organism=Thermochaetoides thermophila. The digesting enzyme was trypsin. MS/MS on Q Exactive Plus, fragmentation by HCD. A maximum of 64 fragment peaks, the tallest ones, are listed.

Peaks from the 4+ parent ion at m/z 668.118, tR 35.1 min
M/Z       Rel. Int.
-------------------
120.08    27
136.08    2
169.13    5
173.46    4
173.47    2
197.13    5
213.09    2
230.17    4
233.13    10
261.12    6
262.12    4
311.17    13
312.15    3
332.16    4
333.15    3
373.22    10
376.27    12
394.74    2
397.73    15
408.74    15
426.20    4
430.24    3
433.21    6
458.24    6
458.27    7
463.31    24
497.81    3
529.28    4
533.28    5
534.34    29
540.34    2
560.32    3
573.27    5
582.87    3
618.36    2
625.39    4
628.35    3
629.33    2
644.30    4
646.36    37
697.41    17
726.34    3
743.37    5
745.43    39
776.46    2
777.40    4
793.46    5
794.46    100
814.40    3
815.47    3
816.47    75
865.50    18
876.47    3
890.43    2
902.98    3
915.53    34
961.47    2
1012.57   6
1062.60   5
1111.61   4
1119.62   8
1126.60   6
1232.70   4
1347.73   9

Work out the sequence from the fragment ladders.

Given a precursor m/z of 668.118 and a charge of 4+, the neutral mass equals 2668.443 Da.

Beginning at water plus a proton (19.018), read the y ions from the C-terminus:
y1 376.27: +357.25 = K(+229.16)
y2 463.31: +87.04 = S
y3 534.34: +71.03 = A
y4 697.41: +163.07 = Y
y5 794.46: +97.05 = P
y6 865.50: +71.04 = A
y7 1012.57: +147.07 = F
y8 1126.60: +114.03 = N
How far from the last y ion to MH+? 1542.85 = an open gap

b ions read from the N-terminal end; the starting point is a proton (1.007):
b(n) 533.28: +532.27 = an open gap
b(n) 646.36: +113.08 = L/I
b(n) 745.43: +99.07 = V
b(n) 816.47: +71.04 = A
b(n) 915.53: +99.06 = V
b(n) 1062.60: +147.07 = F
b(n) 1119.62: +57.02 = G
b(n) 1232.70: +113.08 = L/I
b(n) 1347.73: +115.03 = D

Joining the ladders at b 1347.73 and y 1126.60: 196.13 = a mass that would fit P + V

What the steps support is <gap 532.27>LVAVFGLD<gap 196.13>NFAPYASK(+229.16); they leave the rest open. Mass does not tell L from I, so L stands for either.

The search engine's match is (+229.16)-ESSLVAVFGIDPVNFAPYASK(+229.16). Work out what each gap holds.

Gap 532.27 -> (+229.16)-ESS (532.270)
Gap 196.13 -> PV (196.121)
The peptide's calculated mass is 2668.452 Da.

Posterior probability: 99%
Labelled peaks: imm F (120.08); imm Y (136.08); int PV-CO (169.13); int PV (197.13); int DP (213.09); intact tag (230.17); int PY-CO (233.13); int PY (261.12); int NF (262.12); int PVN (311.17); int DPV (312.15); int APY (332.16); int NFA (333.15); y1 (376.27); y5²⁺ (397.73); int DPVN (426.20); int FGID (433.21); int PVNF (458.24); y2 (463.31); int PVNFA (529.28); b3 (533.28); y3 (534.34); a4 (618.36); b4-H2O (628.35); b4 (646.36); y4 (697.41); b5 (745.43); y5-H2O (776.46); y5 (794.46); b6 (816.47); y6 (865.50); b7 (915.53); y7 (1012.57); b8 (1062.60); b9 (1119.62); y8 (1126.60); b10 (1232.70); b11 (1347.73)